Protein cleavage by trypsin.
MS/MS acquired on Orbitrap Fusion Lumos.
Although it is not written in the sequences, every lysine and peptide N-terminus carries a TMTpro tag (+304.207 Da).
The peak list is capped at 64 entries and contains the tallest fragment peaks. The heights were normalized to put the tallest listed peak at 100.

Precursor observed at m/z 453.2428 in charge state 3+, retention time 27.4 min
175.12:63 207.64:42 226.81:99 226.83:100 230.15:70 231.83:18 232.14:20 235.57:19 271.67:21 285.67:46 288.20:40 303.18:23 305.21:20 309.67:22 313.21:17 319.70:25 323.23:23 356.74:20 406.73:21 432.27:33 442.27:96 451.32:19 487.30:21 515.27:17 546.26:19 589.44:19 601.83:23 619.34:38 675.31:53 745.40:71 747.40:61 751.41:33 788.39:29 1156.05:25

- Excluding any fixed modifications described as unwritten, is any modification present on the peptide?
  No modification to report.

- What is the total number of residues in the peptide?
  It contains 9 residues.

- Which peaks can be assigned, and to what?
  y1 +R (175.12); y2 +G (232.14); y3 +A (303.18); y5 +NE (546.26); y6 +E (675.31); y7 +L (788.39); b1 +H (442.27); b2^2 +Q (285.67); b4^2 +LE (406.73); whole tag (305.21)

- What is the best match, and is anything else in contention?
  * HQLENEAGR [99%]

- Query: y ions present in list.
  y1, y2, y3, y5, y6 and y7.

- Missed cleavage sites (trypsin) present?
  None were missed.